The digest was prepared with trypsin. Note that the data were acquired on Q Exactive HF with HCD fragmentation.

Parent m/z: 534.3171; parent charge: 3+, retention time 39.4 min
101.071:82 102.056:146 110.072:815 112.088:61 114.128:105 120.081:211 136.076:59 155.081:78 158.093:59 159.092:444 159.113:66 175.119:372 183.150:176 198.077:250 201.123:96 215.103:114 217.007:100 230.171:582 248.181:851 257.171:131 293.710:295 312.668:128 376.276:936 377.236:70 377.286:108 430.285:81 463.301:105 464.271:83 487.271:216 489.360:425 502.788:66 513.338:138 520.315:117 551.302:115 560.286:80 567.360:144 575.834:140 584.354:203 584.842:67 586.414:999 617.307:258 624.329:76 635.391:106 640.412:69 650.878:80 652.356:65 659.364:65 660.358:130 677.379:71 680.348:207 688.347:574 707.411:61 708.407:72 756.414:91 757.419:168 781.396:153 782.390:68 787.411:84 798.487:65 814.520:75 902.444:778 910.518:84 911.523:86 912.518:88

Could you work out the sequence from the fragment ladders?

The precursor ion at m/z 534.3171 carries charge 3+, so its neutral mass is 1599.929 Da.

Here is the y series, read from the C-terminus and starting from water plus a proton (19.018):
y1 376.276: +357.258 = K(+229.16)
y2 489.360: +113.084 = L/I
y3 586.414: +97.054 = P
y5 814.520: +228.106 = tentatively D + L/I, or E + V, or M + P, order unknown
Delta (MH+ - last y): 786.42 = an unread stretch

b-ion ladder, read starting at the N-terminus, from a single proton (1.007):
b? 560.286: +559.279 = an unread stretch
b? 617.307: +57.021 = G
b? 688.347: +71.040 = A
b? 787.411: +99.064 = V
b? 902.444: +115.033 = D

b 902.444 plus y 586.414 differs from the neutral mass plus two protons by 113.09 = L/I

Result: {559.279}GAVDLPLK[+229.1629], incomplete where a mass is shown. L = Leu or Ile.

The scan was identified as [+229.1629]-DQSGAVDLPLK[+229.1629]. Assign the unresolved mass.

559.279 Da is [+229.1629]-DQS, whose residues add up to 559.280.
Total: 1599.924 Da calculated, 1599.929 Da from the precursor.

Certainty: 0.99
Assigned peaks: 101.071 = imm Q, 230.171 = intact tag, 293.710 = y3^2, 376.276 = y1, 489.360 = y2, 560.286 = b3, 586.414 = y3, 617.307 = b4, 688.347 = b5, 787.411 = b6, 814.520 = y5, 902.444 = b7